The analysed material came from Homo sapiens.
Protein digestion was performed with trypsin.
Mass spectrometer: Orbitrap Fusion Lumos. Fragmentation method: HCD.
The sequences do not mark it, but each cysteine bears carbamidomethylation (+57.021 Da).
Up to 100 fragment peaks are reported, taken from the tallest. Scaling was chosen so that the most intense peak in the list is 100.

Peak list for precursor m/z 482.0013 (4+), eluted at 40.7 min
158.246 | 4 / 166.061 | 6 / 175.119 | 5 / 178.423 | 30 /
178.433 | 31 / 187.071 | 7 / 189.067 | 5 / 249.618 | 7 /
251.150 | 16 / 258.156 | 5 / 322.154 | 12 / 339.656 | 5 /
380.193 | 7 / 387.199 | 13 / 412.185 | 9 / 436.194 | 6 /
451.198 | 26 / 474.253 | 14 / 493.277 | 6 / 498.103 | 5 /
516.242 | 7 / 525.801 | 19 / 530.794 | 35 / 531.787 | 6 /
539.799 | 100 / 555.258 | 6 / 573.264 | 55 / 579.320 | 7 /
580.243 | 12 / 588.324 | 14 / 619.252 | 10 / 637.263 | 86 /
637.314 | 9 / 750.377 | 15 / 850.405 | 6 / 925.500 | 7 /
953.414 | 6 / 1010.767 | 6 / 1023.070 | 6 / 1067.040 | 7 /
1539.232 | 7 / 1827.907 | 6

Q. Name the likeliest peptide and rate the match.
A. LHELQEKLSPLGEEM[+15.9949]R - firm, 99%

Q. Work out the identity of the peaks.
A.
y1 175.119
y2 322.154
y3 451.198
y4 580.243
y5 637.263
b2 251.150
b3 380.193
b4 493.277
b6 750.377
b9(2+) 539.799
b10(2+) 588.324
y2-CH4SO 258.156
y3-CH4SO 387.199
y4-CH4SO 516.242
y5-CH4SO 573.264
y5-H2O 619.252
b9-H2O(2+) 530.794
b10-H2O(2+) 579.320
GE internal 187.071

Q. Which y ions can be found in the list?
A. y1, y2, y3, y4 and y5.

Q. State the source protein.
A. Apolipoprotein A-I (APOA1, P02647), residues 158 to 173.

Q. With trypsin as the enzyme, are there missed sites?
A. 1; cleavage was missed after K7.

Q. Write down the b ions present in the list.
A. b2, b3, b4, b6, b9 and b10.